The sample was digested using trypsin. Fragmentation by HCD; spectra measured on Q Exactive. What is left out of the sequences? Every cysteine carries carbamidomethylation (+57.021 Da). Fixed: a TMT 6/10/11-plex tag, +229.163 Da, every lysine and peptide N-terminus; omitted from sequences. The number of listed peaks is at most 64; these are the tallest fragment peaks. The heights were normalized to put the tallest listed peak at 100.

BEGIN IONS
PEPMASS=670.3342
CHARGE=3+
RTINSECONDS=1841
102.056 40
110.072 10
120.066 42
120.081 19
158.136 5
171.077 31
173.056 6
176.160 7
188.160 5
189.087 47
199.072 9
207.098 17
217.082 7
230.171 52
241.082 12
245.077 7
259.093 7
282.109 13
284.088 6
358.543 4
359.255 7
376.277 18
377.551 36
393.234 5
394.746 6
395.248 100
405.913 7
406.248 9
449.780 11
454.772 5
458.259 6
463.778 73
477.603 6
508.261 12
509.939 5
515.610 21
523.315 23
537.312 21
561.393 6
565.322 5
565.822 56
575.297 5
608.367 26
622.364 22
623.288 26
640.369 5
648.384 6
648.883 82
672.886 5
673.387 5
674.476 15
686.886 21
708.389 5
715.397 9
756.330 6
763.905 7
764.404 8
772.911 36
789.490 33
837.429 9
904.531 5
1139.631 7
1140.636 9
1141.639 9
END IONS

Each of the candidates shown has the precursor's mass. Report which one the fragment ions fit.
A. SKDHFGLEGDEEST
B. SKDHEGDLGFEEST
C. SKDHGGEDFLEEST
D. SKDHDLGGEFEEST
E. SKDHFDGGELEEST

SKDHFGLEGDEEST, option A. Ion types: b and y; matched: 12 for A, 7 for B, 7 for C, 7 for D and 8 for E.

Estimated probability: 99%
Fragment matches:
  395.248 b(3)²⁺
  463.778 b(4)²⁺
  565.822 b(6)²⁺
  230.171 whole tag
  189.087 y(2)-H2O
  120.066 y(1)
  102.056 y(1)-H2O
  772.911 b(10)²⁺
  789.490 b(3)
  622.364 b(7)²⁺
  537.312 b(5)²⁺
  686.886 b(8)²⁺
  120.081 F immonium
  207.098 y(2)
  241.082 internal EE-H2O
  110.072 H immonium
  199.072 internal ES-H2O
  837.429 b(11)²⁺
  715.397 b(9)²⁺
  764.404 b(10)-NH3²⁺
  259.093 internal EE
  217.082 internal ES
  245.077 internal DE
  763.905 b(10)-H2O²⁺
  173.056 internal GD
  454.772 b(4)-H2O²⁺